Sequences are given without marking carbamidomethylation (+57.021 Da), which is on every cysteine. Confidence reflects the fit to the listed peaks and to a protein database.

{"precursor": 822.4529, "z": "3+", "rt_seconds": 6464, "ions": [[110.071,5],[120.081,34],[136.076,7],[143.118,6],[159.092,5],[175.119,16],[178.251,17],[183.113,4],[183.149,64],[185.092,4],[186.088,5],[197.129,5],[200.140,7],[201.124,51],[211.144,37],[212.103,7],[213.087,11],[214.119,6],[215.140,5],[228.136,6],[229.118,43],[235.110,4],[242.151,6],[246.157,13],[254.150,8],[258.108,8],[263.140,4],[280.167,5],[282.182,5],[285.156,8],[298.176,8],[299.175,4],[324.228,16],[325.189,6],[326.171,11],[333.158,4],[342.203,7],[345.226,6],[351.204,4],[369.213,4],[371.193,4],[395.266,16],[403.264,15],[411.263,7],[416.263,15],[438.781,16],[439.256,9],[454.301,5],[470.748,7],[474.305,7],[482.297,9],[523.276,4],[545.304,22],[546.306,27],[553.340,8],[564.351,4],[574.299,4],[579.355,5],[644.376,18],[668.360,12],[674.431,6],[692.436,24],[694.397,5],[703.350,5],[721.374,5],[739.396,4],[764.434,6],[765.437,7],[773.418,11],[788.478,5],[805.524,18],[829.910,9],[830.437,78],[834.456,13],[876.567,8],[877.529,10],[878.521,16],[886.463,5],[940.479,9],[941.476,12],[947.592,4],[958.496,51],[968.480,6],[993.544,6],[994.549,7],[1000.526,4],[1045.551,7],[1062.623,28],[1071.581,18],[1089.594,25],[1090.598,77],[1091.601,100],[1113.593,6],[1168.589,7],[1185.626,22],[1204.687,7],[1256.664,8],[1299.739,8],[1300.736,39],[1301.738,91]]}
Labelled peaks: 120.08 -> immonium F, 175.12 -> y1, 183.15 -> a2, 211.14 -> b2, 242.15 -> int(AVA), 246.16 -> y2, 258.11 -> int(AAD), 280.17 -> int(PSL-H2O), 282.18 -> int(IAP), 298.18 -> int(PSL), 324.23 -> b3, 333.16 -> int(FAN), 345.23 -> y3, 369.21 -> int(IAPS), 371.19 -> int(LAAD), 395.27 -> b4, 411.26 -> int(PSLL), 416.26 -> y4, 470.75 -> y9-H2O++, 474.31 -> b5-H2O, 482.30 -> int(PSLLA), 545.30 -> y5, 553.34 -> int(PSLLAA), 579.36 -> b6, 644.38 -> y6, 674.43 -> b7-H2O, 692.44 -> b7, 773.42 -> y7, 805.52 -> b8, 830.44 -> y8, 876.57 -> b9, 940.48 -> y9-H2O, 941.48 -> y9-NH3, 947.59 -> b10, 958.50 -> y9, 1062.62 -> b11, 1071.58 -> y10, 1168.59 -> y11-NH3, 1185.63 -> y11, 1256.66 -> y12
Best hit: PIIAPSLLAADFANLQGEVEAVAR
Confidence in the match: firm, 99%
Not ruled out: none close
Mods: none; Formula: C111H181N29O34; Calculated mass: 2464.3326 Da; Mass error: +1.7 ppm; Matched intensity: 44%; Backbone bonds with an ion: 21 of 23; From protein: Ribulose-phosphate 3-epimerase (rpe, Q2RK08); Protein positions: 2-25; Protein's organism: Moorella thermoacetica
Apparently also in the isolation window: DLLPIPDLAELYLR, charge 2, m/z 820.97; its peaks: 229.12 -> b2, 342.20 -> b3, 439.26 -> b4, 564.35 -> y4, 764.43 -> y6, 1089.59 -> y9, 1299.74 -> y11

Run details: Source organism: Moorella thermoacetica ATCC 39073. Proteins extracted with 1% SDS and 8 M urea, sonicated, trypsin digested, C18 spin column cleanup; EASY-nano-LC 1200 coupled to Orbitrap Fusion Lumos, DDA, label-free. Recorded for this sample: strain: ATCC 39073. Proteins were cut into peptides with trypsin. Note that the data were acquired on Orbitrap Fusion Lumos with HCD fragmentation.